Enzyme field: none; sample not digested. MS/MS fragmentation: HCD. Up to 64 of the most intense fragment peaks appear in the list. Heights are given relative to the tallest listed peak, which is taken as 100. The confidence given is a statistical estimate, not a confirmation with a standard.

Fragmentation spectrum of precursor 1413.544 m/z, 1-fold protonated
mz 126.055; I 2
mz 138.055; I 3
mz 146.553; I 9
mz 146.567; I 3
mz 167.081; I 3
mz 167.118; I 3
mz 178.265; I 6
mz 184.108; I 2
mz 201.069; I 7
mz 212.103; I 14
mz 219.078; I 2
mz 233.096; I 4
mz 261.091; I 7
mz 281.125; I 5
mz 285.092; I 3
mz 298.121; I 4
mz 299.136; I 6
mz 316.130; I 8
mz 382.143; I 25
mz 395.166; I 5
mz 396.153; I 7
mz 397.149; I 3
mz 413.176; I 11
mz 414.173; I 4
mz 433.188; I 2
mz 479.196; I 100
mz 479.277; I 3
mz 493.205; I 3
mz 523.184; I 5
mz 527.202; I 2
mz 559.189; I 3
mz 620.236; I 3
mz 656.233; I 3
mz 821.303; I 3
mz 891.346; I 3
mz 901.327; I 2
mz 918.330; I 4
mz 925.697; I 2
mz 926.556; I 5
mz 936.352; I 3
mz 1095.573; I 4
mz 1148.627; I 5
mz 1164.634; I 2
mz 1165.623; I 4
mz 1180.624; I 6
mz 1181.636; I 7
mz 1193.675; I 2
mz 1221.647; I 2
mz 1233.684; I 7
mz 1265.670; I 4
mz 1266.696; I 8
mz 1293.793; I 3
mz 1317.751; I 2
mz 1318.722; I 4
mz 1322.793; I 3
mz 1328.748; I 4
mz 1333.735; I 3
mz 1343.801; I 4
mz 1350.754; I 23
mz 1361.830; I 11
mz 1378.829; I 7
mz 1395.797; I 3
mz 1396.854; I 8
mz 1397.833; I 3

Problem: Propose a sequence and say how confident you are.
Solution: {"MEFDPNSNPPCY": 0.99}

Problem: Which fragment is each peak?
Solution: 285.092 is y2 | 382.143 is y3 | 479.196 is y4 | 261.091 is b2 | 523.184 is b4 | 620.236 is b5 | 821.303 is b7 | 918.330 is b8-NH3 | 233.096 is a2 | 281.125 is PNS-H2O internal | 298.121 is PPC internal | 299.136 is PNS internal | 413.176 is PNSN internal